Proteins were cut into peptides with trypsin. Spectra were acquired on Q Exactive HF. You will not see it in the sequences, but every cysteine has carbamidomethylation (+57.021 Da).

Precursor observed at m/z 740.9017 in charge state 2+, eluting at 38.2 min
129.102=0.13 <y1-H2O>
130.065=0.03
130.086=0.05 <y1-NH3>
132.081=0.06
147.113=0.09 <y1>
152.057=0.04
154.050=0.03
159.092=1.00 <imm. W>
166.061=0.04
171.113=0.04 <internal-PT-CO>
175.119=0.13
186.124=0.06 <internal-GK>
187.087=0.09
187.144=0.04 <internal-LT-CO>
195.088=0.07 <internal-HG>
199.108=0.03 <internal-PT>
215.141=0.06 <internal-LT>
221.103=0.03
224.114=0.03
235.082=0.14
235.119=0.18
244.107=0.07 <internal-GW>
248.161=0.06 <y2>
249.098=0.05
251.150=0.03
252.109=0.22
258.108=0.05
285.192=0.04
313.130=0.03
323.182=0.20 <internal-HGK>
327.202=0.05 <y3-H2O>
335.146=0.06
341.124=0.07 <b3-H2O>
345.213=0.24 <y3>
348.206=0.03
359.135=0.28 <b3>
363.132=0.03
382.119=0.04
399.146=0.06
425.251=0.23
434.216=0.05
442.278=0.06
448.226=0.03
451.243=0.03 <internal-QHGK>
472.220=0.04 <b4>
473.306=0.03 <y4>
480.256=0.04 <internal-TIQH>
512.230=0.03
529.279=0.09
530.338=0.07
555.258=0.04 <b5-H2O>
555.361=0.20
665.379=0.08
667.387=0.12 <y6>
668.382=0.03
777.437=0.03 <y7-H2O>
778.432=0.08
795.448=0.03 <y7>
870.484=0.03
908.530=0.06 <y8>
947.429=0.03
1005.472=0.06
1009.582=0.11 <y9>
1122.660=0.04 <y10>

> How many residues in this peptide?
The peptide has 13 residues.

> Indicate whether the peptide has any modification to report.
No, nothing to report.

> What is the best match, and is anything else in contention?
{"DGWLTIQHGKPTK": "99%"}